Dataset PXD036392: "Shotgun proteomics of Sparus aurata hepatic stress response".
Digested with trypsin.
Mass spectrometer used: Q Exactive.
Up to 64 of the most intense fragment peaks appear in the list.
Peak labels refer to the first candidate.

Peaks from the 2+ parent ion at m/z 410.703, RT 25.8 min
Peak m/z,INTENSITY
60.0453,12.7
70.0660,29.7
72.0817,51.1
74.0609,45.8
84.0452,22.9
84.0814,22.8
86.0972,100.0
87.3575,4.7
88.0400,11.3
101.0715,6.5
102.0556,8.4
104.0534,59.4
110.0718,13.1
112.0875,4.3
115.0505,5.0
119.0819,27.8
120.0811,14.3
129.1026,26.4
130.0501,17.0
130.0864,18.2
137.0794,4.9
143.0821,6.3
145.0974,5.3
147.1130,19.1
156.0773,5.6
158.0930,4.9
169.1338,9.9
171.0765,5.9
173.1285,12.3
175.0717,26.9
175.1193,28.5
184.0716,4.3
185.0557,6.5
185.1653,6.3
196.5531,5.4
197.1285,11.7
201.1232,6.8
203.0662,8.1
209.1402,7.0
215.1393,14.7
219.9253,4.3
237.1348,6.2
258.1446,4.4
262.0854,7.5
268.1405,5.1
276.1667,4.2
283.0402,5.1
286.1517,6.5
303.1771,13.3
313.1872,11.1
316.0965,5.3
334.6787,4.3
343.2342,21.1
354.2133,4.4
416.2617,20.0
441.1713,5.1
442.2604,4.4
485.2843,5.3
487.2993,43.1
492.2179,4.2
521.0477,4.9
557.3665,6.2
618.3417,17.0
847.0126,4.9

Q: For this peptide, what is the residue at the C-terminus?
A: Arginine (R)

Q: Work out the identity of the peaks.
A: 175.1193: y1; 303.1771: y2; 416.2617: y3; 487.2993: y4; 618.3417: y5; 203.0662: b2; 158.0930: y1-NH3; 286.1517: y2-NH3; 185.0557: b2-H2O; 316.0965: b3-H2O; 88.0400: a1; 175.0717: a2; 313.1872: int. ALQ; 60.0453: S immonium; 84.0452: Q-NH3 immonium; 86.0972: L/I immonium; 101.0715: Q immonium; 104.0534: M immonium; 112.0875: R-NH3 immonium

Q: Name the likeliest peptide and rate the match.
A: DSMALQR (95%)

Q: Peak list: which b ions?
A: b2.